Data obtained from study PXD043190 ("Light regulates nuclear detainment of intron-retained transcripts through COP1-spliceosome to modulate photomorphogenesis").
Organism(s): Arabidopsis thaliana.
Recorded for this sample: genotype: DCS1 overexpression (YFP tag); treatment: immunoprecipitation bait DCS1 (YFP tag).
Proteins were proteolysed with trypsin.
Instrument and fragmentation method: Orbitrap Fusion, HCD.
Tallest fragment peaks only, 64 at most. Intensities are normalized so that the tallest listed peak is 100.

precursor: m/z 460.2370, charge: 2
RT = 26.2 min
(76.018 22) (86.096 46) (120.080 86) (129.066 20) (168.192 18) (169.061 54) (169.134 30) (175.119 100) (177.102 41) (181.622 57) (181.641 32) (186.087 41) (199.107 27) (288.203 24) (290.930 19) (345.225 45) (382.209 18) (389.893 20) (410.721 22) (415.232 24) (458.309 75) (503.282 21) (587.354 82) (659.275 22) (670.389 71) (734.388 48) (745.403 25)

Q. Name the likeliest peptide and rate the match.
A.
#1 GQM[+15.9949]EGLLR, 0.99

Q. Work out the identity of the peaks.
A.
- y1, 175.12
- y2, 288.20
- y4, 458.31
- y5, 587.35
- y6, 734.39
- b2, 186.09
- y6-CH4SO, 670.39
- b2-NH3, 169.06
- imm(L/I), 86.10